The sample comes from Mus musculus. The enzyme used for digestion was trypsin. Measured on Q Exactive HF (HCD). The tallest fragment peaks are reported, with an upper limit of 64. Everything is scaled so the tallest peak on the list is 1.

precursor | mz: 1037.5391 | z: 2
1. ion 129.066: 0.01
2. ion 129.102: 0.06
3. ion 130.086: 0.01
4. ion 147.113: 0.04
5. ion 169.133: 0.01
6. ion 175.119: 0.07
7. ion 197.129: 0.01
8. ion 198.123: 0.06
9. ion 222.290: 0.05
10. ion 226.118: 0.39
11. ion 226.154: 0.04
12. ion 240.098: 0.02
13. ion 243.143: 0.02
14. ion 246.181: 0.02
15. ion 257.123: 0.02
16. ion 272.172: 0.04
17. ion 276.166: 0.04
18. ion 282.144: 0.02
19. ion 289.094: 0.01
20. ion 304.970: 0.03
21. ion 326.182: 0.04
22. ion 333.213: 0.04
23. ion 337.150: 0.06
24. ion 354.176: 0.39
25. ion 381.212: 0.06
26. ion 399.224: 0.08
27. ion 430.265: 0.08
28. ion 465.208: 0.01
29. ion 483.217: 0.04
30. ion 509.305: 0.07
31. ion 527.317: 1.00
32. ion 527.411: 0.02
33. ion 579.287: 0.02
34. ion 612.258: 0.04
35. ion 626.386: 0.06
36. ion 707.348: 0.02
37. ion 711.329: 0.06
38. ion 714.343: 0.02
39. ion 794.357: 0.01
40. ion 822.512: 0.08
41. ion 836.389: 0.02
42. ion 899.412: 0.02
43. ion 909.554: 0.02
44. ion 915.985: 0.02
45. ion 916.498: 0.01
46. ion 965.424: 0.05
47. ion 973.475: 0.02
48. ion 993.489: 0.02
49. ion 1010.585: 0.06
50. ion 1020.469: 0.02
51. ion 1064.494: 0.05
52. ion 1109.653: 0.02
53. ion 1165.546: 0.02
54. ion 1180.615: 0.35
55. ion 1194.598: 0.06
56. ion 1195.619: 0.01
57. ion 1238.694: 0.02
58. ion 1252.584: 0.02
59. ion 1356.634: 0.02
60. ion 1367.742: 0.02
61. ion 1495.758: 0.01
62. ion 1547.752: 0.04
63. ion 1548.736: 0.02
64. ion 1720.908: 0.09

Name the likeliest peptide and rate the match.
1) PQQPQQEEVTSPVVPPSVK (prob. 99%)

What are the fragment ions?
129.102 -> y1-H2O, 130.086 -> y1-NH3, 147.113 -> y1, 169.133 -> internal PV-CO, 197.129 -> internal PV, 198.123 -> a2, 226.118 -> b2, 246.181 -> y2, 257.123 -> internal QQ, 282.144 -> internal PPS, 326.182 -> a3, 333.213 -> y3, 337.150 -> b3-NH3, 354.176 -> b3, 381.212 -> internal VPPS, 430.265 -> y4, 483.217 -> internal PQQE, 509.305 -> y5-H2O, 527.317 -> y5, 579.287 -> b5, 612.258 -> internal PQQEE, 626.386 -> y6, 707.348 -> b6, 711.329 -> internal PQQEEV, 822.512 -> y8, 836.389 -> b7, 915.985 -> y17-H2O²⁺, 965.424 -> b8, 1010.585 -> y10, 1064.494 -> b9, 1109.653 -> y11, 1165.546 -> b10, 1238.694 -> y12, 1252.584 -> b11, 1367.742 -> y13, 1547.752 -> b14, 1720.908 -> y16